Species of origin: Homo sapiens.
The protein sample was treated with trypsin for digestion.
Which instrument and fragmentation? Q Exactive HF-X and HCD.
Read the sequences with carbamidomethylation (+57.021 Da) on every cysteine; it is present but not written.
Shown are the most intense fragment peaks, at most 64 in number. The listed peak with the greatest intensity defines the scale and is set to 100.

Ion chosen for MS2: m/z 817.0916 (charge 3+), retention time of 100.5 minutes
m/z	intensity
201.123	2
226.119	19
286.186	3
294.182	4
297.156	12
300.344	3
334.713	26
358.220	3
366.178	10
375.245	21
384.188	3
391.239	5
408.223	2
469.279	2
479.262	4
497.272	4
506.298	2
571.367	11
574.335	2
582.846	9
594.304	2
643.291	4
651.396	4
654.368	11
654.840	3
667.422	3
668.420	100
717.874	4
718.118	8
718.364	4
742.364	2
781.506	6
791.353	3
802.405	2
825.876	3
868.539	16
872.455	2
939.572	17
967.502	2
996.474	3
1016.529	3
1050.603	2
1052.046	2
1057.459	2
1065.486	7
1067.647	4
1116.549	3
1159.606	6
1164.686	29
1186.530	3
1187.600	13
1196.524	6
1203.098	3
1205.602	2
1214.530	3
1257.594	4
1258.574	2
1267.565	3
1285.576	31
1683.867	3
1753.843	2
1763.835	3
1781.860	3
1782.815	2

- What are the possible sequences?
  - VER(+6.02)PPS(+79.97)PFSMAPQASLPPVPPR(+6.02) 99%

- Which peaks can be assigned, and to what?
  * 668.420 = y6
* 1285.576 = b11
* 1164.686 = y11
* 334.713 = y6^2
* 375.245 = y3
* 226.119 = PQ internal
* 939.572 = y9
* 868.539 = y8
* 1187.600 = b11-H3PO4
* 297.156 = APQ internal
* 571.367 = y5
* 654.368 = b6-H3PO4
* 582.846 = y11^2
* 1065.486 = b9-H2O
* 781.506 = y7
* 1196.524 = b10-H2O
* 391.239 = b3
* 643.291 = b11^2
* 497.272 = PQASL internal
* 651.396 = y6-NH3
* 294.182 = PPV internal
* 1781.860 = b16
* 358.220 = y3-NH3
* 996.474 = b8
* 1763.835 = b16-H2O
* 286.186 = y5^2
* 1214.530 = b10
* 1116.549 = b10-H3PO4
* 1267.565 = b11-H2O
* 384.188 = PQAS internal
* 825.876 = b15-H2O^2
* 1683.867 = b16-H3PO4
* 594.304 = b11-H3PO4^2
* 574.335 = y11-NH3^2
* 1050.603 = y10-NH3
* 201.123 = a2
* 1753.843 = a16

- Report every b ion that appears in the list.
  b3, b8, b10, b11 and b16.